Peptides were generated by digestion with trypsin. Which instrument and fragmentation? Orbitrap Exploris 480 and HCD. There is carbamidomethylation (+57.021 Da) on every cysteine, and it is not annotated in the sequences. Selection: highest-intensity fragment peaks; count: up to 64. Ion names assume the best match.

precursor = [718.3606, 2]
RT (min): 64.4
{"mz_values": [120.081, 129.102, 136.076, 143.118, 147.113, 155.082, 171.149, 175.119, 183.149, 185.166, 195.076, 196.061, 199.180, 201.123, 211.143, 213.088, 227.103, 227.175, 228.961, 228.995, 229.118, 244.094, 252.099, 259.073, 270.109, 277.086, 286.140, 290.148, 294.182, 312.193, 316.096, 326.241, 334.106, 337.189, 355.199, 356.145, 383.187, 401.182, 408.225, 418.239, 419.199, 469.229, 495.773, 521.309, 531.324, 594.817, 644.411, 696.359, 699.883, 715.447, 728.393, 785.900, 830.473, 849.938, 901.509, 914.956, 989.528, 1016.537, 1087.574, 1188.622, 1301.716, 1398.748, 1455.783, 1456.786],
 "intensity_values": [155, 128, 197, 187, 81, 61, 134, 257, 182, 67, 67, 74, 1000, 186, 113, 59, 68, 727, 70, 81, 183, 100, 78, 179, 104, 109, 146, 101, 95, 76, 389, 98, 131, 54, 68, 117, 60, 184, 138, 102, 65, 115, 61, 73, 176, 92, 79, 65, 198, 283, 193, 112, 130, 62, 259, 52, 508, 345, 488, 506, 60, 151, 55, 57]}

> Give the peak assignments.
y1 +K at 147.11, y2 +F at 294.18, y3 +N at 408.23, y4 +L at 521.31, y8 at 989.53, b2 +EM(ox) at 277.09, b3 +G at 334.11, y1-H2O at 129.10, b2-CH4SO at 213.09, b2-H2O at 259.07, b3-CH4SO at 270.11, b3-H2O at 316.10, immonium F at 120.08

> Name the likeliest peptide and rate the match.
EM(ox)GIPEELLNFK (confidence 99%)

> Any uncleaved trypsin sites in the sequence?
Count: 0.

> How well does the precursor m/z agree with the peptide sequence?
With a calculated m/z of 718.3605, the error comes to +0.1 ppm.